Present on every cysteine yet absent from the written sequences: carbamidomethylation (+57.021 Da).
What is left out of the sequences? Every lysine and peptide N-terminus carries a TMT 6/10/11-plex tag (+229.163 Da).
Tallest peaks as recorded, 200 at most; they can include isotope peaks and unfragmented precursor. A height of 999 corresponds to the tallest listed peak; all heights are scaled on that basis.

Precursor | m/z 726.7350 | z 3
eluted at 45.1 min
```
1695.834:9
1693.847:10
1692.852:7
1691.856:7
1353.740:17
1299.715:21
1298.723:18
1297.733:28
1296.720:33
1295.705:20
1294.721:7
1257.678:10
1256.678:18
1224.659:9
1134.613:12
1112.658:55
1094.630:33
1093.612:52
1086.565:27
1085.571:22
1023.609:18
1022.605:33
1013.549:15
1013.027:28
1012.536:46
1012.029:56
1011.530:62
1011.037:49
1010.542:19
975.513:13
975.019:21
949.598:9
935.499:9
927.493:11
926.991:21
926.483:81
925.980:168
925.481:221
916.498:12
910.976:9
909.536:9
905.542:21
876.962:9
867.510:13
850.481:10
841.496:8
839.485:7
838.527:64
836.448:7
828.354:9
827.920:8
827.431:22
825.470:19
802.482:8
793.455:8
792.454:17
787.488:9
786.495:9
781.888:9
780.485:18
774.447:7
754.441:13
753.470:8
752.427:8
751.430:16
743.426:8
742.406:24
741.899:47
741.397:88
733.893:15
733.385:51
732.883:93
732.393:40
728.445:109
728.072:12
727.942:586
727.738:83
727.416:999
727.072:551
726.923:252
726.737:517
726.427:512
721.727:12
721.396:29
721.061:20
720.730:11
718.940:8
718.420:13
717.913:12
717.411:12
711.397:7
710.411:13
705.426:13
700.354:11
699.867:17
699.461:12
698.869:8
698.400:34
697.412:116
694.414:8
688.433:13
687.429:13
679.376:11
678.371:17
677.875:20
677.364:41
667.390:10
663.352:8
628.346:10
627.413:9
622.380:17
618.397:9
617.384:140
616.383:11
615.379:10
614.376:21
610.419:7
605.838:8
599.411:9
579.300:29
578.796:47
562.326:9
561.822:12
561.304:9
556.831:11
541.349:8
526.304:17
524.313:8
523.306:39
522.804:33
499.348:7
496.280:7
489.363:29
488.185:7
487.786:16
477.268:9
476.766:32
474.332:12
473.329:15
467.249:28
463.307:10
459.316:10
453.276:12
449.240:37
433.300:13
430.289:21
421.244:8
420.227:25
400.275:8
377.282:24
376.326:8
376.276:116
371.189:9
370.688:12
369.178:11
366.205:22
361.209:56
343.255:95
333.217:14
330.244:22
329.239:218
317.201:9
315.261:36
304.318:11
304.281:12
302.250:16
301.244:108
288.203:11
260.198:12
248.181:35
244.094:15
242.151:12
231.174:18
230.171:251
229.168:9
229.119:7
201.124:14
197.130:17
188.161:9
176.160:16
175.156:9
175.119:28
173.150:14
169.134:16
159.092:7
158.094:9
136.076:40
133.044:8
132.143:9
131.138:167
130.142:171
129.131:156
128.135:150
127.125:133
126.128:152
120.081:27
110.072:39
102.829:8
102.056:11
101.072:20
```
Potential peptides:
#1 VPVGDQPPDIEYQIK + a sodium ion in place of a proton (+21.982 Da) (site open) 90%
Protein match: Dynamin-2 (Dnm2, P39052); Protein positions: 143-157; Neutral mass: 2177.183 Da
Ion assignments: {"101.072": "immonium Q", "102.056": "immonium E", "126.128": "reporter ion", "127.125": "reporter ion", "128.135": "reporter ion", "129.131": "reporter ion", "130.142": "reporter ion", "131.138": "reporter ion", "132.143": "reporter ion 13C", "136.076": "immonium Y", "230.171": "tag ion", "231.174": "tag ion 13C", "301.244": "a1", "302.250": "a1 13C", "329.239": "b1", "330.244": "b1 13C", "369.178": "int PVGD", "376.276": "y1", "377.282": "y1 13C", "489.363": "y2", "599.411": "y3-H2O", "677.364": "y9 2+", "697.412": "b5", "720.730": "p-H2O 3+", "721.061": "p-NH3 3+", "721.396": "p-NH3 3+ 13C", "721.727": "p-NH3 3+ 13C2", "726.737": "p 3+", "727.072": "p 3+ 13C", "732.393": "y10-H2O 2+", "732.883": "y10-NH3 2+", "733.385": "y10-NH3 2+ 13C", "733.893": "y10-NH3 2+ 13C2", "741.397": "y10 2+", "741.899": "y10 2+ 13C", "742.406": "y10 2+ 13C2", "780.485": "y4", "825.470": "b6", "827.431": "y12 2+", "876.962": "y13 2+", "909.536": "y5", "925.481": "y14 2+", "925.980": "y14 2+ 13C", "926.483": "y14 2+ 13C2", "926.991": "y14 2+ 13C3", "1022.605": "y6", "1023.609": "y6 13C", "1256.678": "y8", "1257.678": "y8 13C", "1353.740": "y9"}

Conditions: Species sampled: Rattus norvegicus. Experimental condition: material: adenohypophysis; multiplexed conditions: negative control and GnRH (gonadorelin) treated. The proteins were cleaved with trypsin. The spectra come from Q Exactive HF, and fragmentation was by HCD.